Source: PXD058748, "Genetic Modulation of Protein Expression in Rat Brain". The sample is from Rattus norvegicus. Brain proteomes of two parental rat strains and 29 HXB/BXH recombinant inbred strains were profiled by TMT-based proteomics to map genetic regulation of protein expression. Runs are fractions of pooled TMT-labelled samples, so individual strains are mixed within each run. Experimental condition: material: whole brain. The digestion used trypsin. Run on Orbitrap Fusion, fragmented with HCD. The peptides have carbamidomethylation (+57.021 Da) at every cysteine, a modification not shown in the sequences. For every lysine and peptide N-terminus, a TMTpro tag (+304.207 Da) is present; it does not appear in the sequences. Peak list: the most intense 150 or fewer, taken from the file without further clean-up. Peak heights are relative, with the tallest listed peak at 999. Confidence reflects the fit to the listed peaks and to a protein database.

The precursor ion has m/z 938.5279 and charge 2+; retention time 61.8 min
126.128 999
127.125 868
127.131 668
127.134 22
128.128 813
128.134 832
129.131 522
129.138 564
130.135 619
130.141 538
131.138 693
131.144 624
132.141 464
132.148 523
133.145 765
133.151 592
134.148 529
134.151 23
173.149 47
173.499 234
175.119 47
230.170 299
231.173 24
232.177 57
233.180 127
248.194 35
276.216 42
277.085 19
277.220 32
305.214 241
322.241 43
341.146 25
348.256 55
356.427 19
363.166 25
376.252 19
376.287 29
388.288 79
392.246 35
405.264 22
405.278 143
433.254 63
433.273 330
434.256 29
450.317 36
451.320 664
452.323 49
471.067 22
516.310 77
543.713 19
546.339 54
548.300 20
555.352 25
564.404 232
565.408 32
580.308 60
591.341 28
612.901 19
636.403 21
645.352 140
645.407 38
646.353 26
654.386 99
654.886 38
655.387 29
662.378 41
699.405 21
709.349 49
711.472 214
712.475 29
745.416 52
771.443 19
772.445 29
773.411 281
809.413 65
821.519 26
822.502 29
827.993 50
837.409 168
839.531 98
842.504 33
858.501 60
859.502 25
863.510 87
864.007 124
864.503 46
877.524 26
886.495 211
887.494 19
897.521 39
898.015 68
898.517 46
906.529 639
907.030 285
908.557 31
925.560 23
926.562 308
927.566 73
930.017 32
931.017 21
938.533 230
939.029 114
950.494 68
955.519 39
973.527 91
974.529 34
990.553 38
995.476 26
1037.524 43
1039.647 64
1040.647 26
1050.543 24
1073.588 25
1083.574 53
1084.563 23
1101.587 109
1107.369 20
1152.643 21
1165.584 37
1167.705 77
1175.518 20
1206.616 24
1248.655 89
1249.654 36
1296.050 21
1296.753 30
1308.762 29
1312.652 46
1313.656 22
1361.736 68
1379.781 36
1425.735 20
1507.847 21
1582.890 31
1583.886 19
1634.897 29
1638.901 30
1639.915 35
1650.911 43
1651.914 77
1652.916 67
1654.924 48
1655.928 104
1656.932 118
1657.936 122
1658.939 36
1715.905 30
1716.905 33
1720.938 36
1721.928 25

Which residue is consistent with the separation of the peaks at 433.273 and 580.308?
For a gap of 147.035, the match is methionine (M) with oxidation, with residue mass 147.035.

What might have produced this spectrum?
QM[Oxidation]EQISQFLK
Chance of being right: 99%

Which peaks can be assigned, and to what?
tag reporter = 126.128 | tag reporter = 127.125 | tag reporter = 127.131 | tag reporter = 127.134 | tag reporter = 128.128 | tag reporter = 128.134 | tag reporter = 129.131 | tag reporter = 129.138 | tag reporter = 130.135 | tag reporter = 130.141 | tag reporter = 131.138 | tag reporter = 131.144 | tag reporter = 132.141 | tag reporter = 132.148 | tag reporter = 133.145 | tag reporter = 133.151 | tag reporter = 134.148 | tag reporter = 134.151 | intact tag = 305.214 | internal-SQF = 363.166 | a1 = 405.278 | b1 = 433.273 | y1 = 451.320 | y1+i = 452.323 | b2-CH4SO = 516.310 | y2 = 564.404 | y2+i = 565.408 | b2 = 580.308 | b3-CH4SO = 645.352 | b3-CH4SO+i = 646.353 | b3 = 709.349 | y3 = 711.472 | y3+i = 712.475 | b4-CH4SO = 773.411 | a4 = 809.413 | y4-H2O = 821.519 | y4-NH3 = 822.502 | b4 = 837.409 | y4 = 839.531 | b5-CH4SO = 886.495 | b5-CH4SO+i = 887.494 | precursor-CH4SO²⁺ = 906.529 | precursor-CH4SO²⁺+i = 907.030 | y5-H2O = 908.557 | y5 = 926.562 | y5+i = 927.566 | precursor-NH3²⁺ = 930.017 | precursor²⁺ = 938.533 | precursor²⁺+i = 939.029 | b5 = 950.494 | b6-CH4SO = 973.527 | b6-CH4SO+i = 974.529 | b6 = 1037.524 | y6 = 1039.647 | y6+i = 1040.647 | b7-CH4SO = 1101.587 | b7 = 1165.584 | y7 = 1167.705 | b8-CH4SO = 1248.655 | b8-CH4SO+i = 1249.654 | y8 = 1296.753 | b8 = 1312.652 | b8+i = 1313.656 | b9-CH4SO = 1361.736 | y9-CH4SO = 1379.781 | b9 = 1425.735

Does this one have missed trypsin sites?
Count: 0.

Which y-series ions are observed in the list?
y1, y2, y3, y4, y5, y6, y7 and y8.